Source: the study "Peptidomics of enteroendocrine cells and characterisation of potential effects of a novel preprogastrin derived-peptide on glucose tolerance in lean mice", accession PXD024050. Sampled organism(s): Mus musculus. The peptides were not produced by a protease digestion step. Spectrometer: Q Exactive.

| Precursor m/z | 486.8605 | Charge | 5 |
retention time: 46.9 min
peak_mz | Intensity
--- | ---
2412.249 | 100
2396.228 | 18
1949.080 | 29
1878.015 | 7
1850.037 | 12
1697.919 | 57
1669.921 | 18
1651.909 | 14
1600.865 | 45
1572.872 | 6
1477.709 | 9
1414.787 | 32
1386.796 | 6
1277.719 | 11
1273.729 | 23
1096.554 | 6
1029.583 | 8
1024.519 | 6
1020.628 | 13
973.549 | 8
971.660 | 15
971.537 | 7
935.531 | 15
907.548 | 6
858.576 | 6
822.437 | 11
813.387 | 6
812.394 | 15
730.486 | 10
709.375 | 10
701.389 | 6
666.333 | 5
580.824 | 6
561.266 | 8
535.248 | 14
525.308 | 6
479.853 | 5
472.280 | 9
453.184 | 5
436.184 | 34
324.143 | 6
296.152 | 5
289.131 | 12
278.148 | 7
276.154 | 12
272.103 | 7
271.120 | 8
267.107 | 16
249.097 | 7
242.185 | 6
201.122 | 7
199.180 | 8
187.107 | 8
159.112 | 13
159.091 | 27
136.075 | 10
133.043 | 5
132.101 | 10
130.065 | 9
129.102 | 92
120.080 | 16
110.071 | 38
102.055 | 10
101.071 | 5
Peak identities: 276.154: y2, 436.184: y3, 535.248: y4, 267.107: b2, 453.184: b3, 709.375: b5, 1277.719: b10, 1414.787: b11, 1600.865: b12, 1697.919: b13, 812.394: y7-H2O, 1477.709: y12-H2O, 249.097: b2-H2O, 1878.015: b15-H2O, 1386.796: a11, 1572.872: a12, 1669.921: a13, 101.071: Imm-Q, 102.055: Imm-E, 110.071: Imm-H, 133.043: Imm-C(cam), 159.091: Imm-W
Match: HEWKKLILTQHWPPTVC[Carbamidomethyl]KE
Estimated confidence: very strong, 99%
Mods: carbamidomethylation on C17; Elemental formula: C113H172N30O28S; Monoisotopic mass: 2429.2678 Da; Precursor mass error: -0.7 ppm; Intensity explained: 40%; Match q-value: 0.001; Neutral mass: 2429.266 Da; Order not shown by the fragments: H1-E2, L6-Q10, P14-T15, K18-E19